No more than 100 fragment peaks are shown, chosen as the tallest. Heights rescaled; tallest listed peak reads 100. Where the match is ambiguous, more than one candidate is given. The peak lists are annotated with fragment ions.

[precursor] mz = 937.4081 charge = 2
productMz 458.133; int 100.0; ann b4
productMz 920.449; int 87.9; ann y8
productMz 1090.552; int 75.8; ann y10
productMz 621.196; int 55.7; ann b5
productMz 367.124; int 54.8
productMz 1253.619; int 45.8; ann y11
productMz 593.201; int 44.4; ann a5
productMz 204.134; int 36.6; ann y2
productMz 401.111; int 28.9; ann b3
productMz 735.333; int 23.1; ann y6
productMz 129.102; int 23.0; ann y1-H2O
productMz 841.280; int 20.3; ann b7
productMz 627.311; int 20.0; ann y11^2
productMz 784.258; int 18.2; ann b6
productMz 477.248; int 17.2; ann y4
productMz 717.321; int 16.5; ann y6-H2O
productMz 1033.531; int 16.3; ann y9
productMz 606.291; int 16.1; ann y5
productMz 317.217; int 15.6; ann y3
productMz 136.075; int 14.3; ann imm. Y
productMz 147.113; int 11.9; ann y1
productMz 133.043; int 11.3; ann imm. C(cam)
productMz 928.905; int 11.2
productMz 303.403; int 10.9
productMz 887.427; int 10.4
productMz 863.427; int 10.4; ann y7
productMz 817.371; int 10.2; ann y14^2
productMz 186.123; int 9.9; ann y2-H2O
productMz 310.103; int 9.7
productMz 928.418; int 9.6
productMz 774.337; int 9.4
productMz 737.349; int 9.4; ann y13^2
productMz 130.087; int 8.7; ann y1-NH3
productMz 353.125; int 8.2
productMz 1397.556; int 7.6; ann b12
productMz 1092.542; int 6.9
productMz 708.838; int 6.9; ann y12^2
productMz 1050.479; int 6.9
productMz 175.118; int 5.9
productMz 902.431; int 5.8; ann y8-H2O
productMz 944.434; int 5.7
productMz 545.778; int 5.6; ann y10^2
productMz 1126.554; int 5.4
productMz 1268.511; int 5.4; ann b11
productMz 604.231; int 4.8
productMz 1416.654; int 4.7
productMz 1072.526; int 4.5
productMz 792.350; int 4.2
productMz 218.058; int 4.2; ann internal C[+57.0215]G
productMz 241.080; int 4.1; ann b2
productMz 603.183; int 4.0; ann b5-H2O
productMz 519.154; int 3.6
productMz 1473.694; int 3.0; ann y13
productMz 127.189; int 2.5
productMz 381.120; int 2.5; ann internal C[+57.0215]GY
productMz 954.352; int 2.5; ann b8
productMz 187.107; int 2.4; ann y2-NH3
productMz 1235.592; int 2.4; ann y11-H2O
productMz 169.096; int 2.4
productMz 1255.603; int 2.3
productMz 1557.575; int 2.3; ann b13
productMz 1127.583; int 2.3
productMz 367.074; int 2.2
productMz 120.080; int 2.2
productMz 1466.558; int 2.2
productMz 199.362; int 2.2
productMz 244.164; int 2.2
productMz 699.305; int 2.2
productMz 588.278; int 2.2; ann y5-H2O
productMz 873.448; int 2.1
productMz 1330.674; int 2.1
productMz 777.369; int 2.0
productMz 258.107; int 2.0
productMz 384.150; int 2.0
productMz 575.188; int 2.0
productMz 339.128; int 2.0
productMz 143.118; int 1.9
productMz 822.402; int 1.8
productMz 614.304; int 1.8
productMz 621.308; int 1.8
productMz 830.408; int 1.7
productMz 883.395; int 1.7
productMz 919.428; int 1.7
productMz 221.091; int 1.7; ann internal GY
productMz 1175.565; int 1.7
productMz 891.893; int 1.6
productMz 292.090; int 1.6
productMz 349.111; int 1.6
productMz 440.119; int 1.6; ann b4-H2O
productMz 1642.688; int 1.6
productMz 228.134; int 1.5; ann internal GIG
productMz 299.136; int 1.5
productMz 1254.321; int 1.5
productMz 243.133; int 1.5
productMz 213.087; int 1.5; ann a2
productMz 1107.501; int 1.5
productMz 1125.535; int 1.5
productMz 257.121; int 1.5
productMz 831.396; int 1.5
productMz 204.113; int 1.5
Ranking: {"[-17.0265]-QEC[+57.0215]GYYGIGKEEC[+57.0215]LGK": 0.99}
Molecular formula: C80H120N20O28S2; Calculated monoisotopic mass: 1872.8022 Da; Explained intensity: 77%; Measured neutral mass: 1872.802 Da

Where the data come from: The protease here was trypsin. Fragmentation: HCD.